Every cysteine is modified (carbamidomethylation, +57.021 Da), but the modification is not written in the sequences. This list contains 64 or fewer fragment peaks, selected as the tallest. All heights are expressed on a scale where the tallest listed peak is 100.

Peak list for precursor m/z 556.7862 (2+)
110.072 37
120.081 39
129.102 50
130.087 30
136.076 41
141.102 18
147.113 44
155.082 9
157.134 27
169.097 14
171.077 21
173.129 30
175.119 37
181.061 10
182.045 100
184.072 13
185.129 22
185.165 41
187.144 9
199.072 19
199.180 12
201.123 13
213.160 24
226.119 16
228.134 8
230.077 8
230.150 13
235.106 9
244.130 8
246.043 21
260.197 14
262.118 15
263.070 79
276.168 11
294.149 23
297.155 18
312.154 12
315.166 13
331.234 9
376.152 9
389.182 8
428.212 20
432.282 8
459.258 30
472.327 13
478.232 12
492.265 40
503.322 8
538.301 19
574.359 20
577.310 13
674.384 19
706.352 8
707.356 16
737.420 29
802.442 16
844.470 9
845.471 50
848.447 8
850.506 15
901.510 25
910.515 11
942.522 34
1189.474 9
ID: DM[+15.9949]LYAATAIK
Estimated probability: 0.99
PTMs: oxidation on M2
Molecular formula: C49H81N11O16S
Mass error: -0.4 ppm
Cleavages seen: 8 of 9
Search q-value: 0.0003
Peaks accounted for: y1 +K = 147.113; y2 +I = 260.197; y3 +A = 331.234; y4 +T = 432.282; y5 +A = 503.322; y6 +A = 574.359; y7 +Y = 737.420; y8 +L = 850.506; b2 +DM[+15.9949] = 263.070; b3 +L = 376.152; y1-H2O = 129.102; y1-NH3 = 130.087; b2-CH4SO = 199.072; b3-CH4SO = 312.154; internal AAT-H2O = 226.119; internal AAT = 244.130; internal AATA = 315.166; imm Y = 136.076

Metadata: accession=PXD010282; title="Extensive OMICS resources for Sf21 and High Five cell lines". Organisms in this study: Spodoptera frugiperda and Trichoplusia ni. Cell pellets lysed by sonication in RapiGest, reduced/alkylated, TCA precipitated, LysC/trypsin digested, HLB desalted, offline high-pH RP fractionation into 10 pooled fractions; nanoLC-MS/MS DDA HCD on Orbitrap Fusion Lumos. The sample: strain: Sf21; material: cells; extract: tryptic peptides, high pH reversed-phase prefractionated; method: MaxQuant Andromeda peak list, HCD FTMS. Peptides were produced with trypsin as the protease. These are deconvoluted peaks, so an ion of higher charge, the precursor included, can appear at its 1+ m/z.